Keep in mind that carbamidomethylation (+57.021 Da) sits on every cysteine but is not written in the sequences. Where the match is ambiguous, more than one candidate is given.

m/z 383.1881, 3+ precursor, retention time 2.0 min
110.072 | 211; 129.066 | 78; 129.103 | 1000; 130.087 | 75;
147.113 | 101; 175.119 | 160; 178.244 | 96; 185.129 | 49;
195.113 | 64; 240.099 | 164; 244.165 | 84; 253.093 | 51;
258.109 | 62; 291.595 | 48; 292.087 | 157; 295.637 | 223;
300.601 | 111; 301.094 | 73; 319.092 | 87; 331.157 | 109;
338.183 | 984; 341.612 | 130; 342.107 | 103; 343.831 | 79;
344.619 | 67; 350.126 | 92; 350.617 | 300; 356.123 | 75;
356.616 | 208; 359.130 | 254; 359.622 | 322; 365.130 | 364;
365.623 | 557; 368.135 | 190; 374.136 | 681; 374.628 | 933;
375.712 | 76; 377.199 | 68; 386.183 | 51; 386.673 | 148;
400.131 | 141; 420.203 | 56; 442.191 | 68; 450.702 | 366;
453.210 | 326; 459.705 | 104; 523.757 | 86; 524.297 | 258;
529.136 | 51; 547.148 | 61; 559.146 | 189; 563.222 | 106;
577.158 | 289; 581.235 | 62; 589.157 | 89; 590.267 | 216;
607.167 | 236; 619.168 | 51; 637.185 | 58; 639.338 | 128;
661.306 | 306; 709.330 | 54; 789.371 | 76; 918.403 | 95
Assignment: TKEQAHDYR (0.99)
Modifications: none; Precursor error: +0.6 ppm; Intensity explained: 28%; Backbone bonds with an ion: 8 of 8; Neutral mass: 1146.542 Da; Residues whose order the peaks leave open: none
Fragment assignments: y2 338.183, y7-H2O²⁺ 450.702, y3 453.210, y5 661.306, y4²⁺ 295.637, y4 590.267, imm. H 110.072, y1 175.119, y6-NH3²⁺ 386.673, y5²⁺ 331.157, y7²⁺ 459.705, y7 918.403, y8²⁺ 523.757, y6 789.371, y6-H2O²⁺ 386.183

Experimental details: In terms of species, the sample is from Moorella thermoacetica ATCC 39073. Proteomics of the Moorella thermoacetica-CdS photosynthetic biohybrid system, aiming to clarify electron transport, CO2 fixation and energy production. Recorded for this sample: strain: ATCC 39073. The peptides come from proteins digested with trypsin. The instrument was Orbitrap Fusion Lumos, and the fragmentation method was HCD.